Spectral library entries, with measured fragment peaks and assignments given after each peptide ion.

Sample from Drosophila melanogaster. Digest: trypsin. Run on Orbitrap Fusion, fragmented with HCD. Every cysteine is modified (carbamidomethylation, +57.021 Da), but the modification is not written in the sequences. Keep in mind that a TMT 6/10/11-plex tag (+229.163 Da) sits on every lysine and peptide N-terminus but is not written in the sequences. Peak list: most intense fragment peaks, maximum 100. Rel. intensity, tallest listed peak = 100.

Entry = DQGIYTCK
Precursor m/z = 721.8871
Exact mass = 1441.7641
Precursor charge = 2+
         idx      Ion m/z     Relative   Annotation
===================================================
           1      121.921            4
           2      136.075            6       imm. Y
           3      144.455            5
           4      165.528            5
           5      173.149           13
           6      173.249            5
           7      175.119            5
           8      176.159            6
           9      185.268            4
          10      186.153           10
          11      188.159           12
          12      224.501            4
          13      227.956           10
          14      227.965            5
          15      230.170          100      tag ion
          16      244.705            4
          17      252.644            4
          18      267.293            4
          19      273.211           12
          20      345.197           56           b1
          21      345.689            5
          22      362.223           12
          23      376.275           34           y1
          24      445.261           10           a2
          25      473.255           27           b2
          26      486.287            5
          27      504.378            6
          28      530.276           57           b3
          29      536.305           33           y2
          30      615.367           43           a4
          31      629.734            5
          32      637.354           42           y3
          33      643.360           50           b4
          34      699.874            7
          35      712.883            5 precursor-H2O 2+
          36      778.427           14           a5
          37      800.417           46           y4
          38      806.423           36           b5
          39      863.445            5
          40      907.473           22           b6
          41      970.521           25           y6
          42      989.741            5
          43     1039.502            6           a7
          44     1067.502            6           b7
          45     1081.550           16       y7-NH3
          46     1085.511           11
          47     1095.697            6
          48     1098.581           22           y7
          49     1213.601           16
          50     1246.777            6
          51     1267.621            8
          52     1270.629            8
          53     1284.643           48
          54     1287.655           31
          55     1491.394            7
Confidence: 99%

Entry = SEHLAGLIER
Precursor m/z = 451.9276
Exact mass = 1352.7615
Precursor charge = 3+
         idx      Ion m/z     Relative   Annotation
===================================================
           1      110.071          100       imm. H
           2      112.087            2   imm. R-NH3
           3      115.086            3
           4      116.071            4
           5      143.118            2 internal-GL-CO
           6      154.061            2
           7      157.133            3 internal-LA-CO
           8      158.092            5       y1-NH3
           9      171.113            2  internal-GL
          10      172.071            1
          11      173.149            1
          12      175.119           29           y1
          13      185.128            2  internal-LA
          14      199.180            2
          15      214.155            1
          16      215.139            2 internal-IE-CO
          17      221.103            2
          18      223.155            1
          19      226.118            1
          20      227.962            3
          21      230.169            6      tag ion
          22      242.149           17 internal-LAG
          23      243.134            4  internal-IE
          24      252.097            1
          25      267.108            1  internal-EH
          26      269.124            6
          27      269.152            5
          28      270.160            1
          29      278.158           25
          30      278.171            1
          31      283.150            2    b3-H2O 2+
          32      284.196            2 internal-GLI
          33      287.134           10       y2-NH3
          34      289.207            3           a1
          35      292.155           34        b3 2+
          36      299.192            1
          37      304.161            5           y2
          38      317.202           12           b1
          39      327.238            5
          40      334.229            2
          41      334.663            1
          42      334.700            2
          43      348.697            4        b4 2+
          44      355.233            4 internal-LAGL
          45      376.275            1
          46      382.208            2
          47      384.216            2        b5 2+
          48      400.219            5       y3-NH3
          49      400.239            1
          50      412.726            5        b6 2+
          51      417.245            6           y3
          52      418.249           24           a2
          53      428.233            3       b2-H2O
          54      445.240            1
          55      446.244           97           b2
          56      513.302            1       y4-NH3
          57      530.330            4           y4
          58      539.312            2
          59      555.308           24           a3
          60      565.294            2       b3-H2O
          61      570.322            2       y5-NH3
          62      583.303           50           b3
          63      587.350           29           y5
          64      641.361            2       y6-NH3
          65      658.387           48           y6
          66      771.471           10           y7
Confidence: 99%

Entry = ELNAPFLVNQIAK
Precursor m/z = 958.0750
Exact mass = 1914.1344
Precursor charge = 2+
         idx      Ion m/z     Relative   Annotation
===================================================
           1      110.071           79
           2      120.081           44       imm. F
           3      123.650           11
           4      134.097           11
           5      136.075           20
           6      158.582           10
           7      164.344           11
           8      169.097           13  internal-AP
           9      227.957           66
          10      230.169          100      tag ion
          11      290.238           15
          12      305.443           11
          13      331.218           24           a1
          14      359.212           54           b1
          15      376.276           47           y1
          16      390.199           19
          17      444.303           16           a2
          18      447.313           39           y2
          19      472.297           28           b2
          20      494.258           13
          21      530.282           15
          22      586.339           89           b3
          23      613.008           12
          24      629.385           17           a4
          25      644.320           37
          26      657.376           62           b4
          27      661.820           12
          28      678.298           11
          29      703.324           13
          30      802.498           42           y5
          31      812.409           25
          32      901.498           26           b6
          33      901.565           22           y6
          34      949.560           26 precursor-NH3 2+
          35     1014.580           26           b7
          36     1227.698           30           b9
          37     1258.770           40           y9
          38     1355.745           13          b10
          39     1491.590           18
          40     1760.021           13
Confidence: 99%